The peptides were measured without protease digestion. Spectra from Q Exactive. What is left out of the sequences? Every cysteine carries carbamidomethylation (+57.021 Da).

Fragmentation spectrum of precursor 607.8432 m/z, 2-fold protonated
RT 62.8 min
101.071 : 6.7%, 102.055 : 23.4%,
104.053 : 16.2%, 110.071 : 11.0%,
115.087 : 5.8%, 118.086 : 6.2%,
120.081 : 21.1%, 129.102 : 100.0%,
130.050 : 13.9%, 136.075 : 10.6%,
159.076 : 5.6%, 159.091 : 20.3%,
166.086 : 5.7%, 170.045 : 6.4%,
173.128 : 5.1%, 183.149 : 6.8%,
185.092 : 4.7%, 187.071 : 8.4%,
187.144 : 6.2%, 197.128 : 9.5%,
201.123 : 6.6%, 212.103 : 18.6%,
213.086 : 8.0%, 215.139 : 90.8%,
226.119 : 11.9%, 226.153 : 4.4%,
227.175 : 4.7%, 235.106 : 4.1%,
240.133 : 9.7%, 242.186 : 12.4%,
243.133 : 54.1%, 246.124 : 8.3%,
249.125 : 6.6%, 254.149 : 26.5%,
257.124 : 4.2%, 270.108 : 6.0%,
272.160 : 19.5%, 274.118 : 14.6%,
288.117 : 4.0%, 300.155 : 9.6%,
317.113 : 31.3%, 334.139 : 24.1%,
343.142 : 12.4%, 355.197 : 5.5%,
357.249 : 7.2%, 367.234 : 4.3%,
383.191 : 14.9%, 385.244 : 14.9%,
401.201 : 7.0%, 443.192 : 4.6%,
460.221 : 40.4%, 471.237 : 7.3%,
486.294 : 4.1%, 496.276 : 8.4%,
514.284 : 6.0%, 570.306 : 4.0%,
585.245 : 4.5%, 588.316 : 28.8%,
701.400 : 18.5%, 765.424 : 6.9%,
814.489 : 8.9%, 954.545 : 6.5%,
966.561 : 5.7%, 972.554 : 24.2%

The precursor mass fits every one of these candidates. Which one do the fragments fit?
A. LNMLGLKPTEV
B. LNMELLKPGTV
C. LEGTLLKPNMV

LEGTLLKPNMV, option C.

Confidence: 99%
Fragment ions: [(102.055, "Imm-E"), (104.053, "Imm-M"), (118.086, "y1"), (159.076, "internal GT"), (187.071, "internal EG"), (212.103, "internal PN"), (215.139, "a2"), (226.153, "internal KP"), (227.175, "internal LL"), (242.186, "internal LK"), (243.133, "b2"), (249.125, "y2"), (270.108, "internal EGT-H2O"), (272.160, "a3"), (288.117, "internal EGT"), (300.155, "b3"), (343.142, "internal PNM"), (383.191, "b4-H2O"), (385.244, "internal GTLL"), (401.201, "b4"), (443.192, "y4-NH3"), (460.221, "y4"), (471.237, "internal KPNM"), (486.294, "a5"), (496.276, "b5-H2O"), (514.284, "b5"), (588.316, "y5"), (701.400, "y6"), (814.489, "y7"), (954.545, "y9-H2O"), (966.561, "b9"), (972.554, "y9")]